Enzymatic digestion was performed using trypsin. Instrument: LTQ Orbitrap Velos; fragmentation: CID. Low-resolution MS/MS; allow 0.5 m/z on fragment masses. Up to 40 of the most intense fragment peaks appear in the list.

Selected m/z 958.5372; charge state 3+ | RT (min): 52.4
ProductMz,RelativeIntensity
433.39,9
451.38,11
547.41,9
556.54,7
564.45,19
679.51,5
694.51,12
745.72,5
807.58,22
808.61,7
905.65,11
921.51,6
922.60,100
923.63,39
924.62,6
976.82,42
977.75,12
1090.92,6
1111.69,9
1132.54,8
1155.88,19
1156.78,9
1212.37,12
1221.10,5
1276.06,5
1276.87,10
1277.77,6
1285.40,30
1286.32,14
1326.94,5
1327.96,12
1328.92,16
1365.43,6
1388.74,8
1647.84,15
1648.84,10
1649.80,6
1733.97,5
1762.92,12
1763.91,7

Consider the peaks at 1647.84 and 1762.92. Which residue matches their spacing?
Here the gap is 115.08, a match for aspartate (D) with its residue mass of 115.03.

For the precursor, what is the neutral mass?
2872.590 Da, where the mass equals 3 times (m/z − 1.00728).

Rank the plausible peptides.
[iTRAQ8plex]-QNFIDPLQNLC[Carbamidomethyl]DK[iTRAQ8plex]DLK[iTRAQ8plex]
Reliability: very strong, 99%

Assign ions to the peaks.
- b1+ or y1-H2O+, 433.39
- y1+, 451.38
- b2+, 547.41
- y4++, 556.54
- y2+, 564.45
- y3+, 679.51
- b3+, 694.51
- b4+ or y8++, 807.58
- b5-NH3+, 905.65
- b5+, 922.60
- b5+ isotope, 923.63
- y11++, 976.82
- y13++, 1090.92
- y4+, 1111.69
- b7+, 1132.54
- b14++, 1155.88
- b15++ or y15-H2O++, 1212.37
- y15++, 1221.10
- b11+, 1647.84
- b11+ isotope, 1648.84
- b12+, 1762.92
- b12+ isotope, 1763.91

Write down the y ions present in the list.
y1, y2, y3, y4, y11, y13 and y15.

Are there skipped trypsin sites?
1, C-terminal to K13.

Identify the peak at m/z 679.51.
At m/z 679.51: y3+, corresponding to the last 3 residues (DLK), charge 1+.